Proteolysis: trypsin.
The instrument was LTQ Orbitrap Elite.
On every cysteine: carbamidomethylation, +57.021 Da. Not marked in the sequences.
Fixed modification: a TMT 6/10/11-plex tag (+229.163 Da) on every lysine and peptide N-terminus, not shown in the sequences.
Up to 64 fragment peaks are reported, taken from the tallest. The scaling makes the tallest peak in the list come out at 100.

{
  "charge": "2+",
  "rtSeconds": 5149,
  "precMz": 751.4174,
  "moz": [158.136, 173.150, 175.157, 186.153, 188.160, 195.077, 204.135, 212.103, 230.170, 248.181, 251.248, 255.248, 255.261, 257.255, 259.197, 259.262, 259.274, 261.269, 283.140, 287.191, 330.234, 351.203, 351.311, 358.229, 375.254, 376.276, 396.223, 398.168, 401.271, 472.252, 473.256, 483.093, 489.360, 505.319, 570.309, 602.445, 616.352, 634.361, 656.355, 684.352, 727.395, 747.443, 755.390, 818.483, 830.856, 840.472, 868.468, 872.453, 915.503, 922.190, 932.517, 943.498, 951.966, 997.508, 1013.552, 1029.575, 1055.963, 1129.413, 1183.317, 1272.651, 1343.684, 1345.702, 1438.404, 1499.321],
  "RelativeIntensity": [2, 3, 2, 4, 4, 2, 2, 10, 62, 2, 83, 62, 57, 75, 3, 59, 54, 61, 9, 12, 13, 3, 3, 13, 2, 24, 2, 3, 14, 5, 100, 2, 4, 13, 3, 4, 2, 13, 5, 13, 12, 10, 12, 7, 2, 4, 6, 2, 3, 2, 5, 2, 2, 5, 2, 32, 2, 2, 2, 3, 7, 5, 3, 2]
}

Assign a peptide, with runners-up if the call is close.
  GADPNALEEK (prob. 0.99)

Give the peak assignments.
230.170 = tag ion; 259.197 = a1; 283.140 = internal PNA; 287.191 = b1; 330.234 = a2; 358.229 = b2; 376.276 = y1; 396.223 = internal PNAL; 398.168 = internal ADPN; 473.256 = b3; 505.319 = y2; 570.309 = b4; 616.352 = y3-18; 634.361 = y3; 656.355 = a5; 684.352 = b5; 727.395 = a6; 747.443 = y4; 755.390 = b6; 818.483 = y5; 840.472 = a7; 868.468 = b7; 915.503 = y6-17; 932.517 = y6; 997.508 = b8; 1029.575 = y7

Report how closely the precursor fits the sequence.
Against the calculated m/z of 751.4168, the error is +0.9 ppm.

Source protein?
Thioredoxin-like protein 1 (MGAL_10B070038, A0A8B6BNP8), residues 92 to 101 (not unique: other genes encoding it, 1).

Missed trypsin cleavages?
It has none.